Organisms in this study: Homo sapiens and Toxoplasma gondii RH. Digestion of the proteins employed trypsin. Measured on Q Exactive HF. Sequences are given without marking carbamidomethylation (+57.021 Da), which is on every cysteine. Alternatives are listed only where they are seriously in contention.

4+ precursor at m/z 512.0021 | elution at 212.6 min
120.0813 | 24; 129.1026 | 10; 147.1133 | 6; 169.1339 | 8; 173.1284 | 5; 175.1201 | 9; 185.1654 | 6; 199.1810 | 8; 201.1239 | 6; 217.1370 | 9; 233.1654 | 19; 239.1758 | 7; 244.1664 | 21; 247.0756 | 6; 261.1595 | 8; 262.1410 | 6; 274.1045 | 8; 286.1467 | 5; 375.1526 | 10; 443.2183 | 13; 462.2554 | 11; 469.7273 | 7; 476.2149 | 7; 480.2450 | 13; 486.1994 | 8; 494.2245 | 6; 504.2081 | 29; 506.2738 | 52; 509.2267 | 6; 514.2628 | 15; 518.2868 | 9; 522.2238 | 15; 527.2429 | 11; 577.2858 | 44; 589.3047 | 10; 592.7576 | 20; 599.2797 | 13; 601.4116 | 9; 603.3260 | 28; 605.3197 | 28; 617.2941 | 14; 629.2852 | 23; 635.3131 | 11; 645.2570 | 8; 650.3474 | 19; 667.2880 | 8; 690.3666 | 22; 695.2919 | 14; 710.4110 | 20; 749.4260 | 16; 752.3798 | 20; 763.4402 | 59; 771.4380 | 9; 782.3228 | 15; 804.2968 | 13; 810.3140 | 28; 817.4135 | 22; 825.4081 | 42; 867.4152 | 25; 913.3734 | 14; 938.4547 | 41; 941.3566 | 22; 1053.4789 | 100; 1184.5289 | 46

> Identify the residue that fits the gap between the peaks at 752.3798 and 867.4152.
Gap 115.0354: aspartate (D), residue mass 115.0269.

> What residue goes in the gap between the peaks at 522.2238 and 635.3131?
The step is 113.0893; leucine or isoleucine (L/I) has residue mass 113.0841 and matches it.

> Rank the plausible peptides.
1. TTGDFIILMDADFSHHPK (0.99)

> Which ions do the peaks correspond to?
1053.4789 → y9
1184.5289 → y10
938.4547 → y8
504.2081 → b5-H2O
605.3197 → y5
867.4152 → y7
120.0813 → immonium F
244.1664 → y2
592.7576 → y10^2
752.3798 → y6
522.2238 → b5
617.2941 → b6-H2O
527.2429 → y9^2
635.3131 → b6
375.1526 → b4
129.1026 → y1-H2O
518.2868 → y4
274.1045 → TGD internal
469.7273 → y8^2
147.1133 → y1
509.2267 → FSHH internal
494.2245 → a5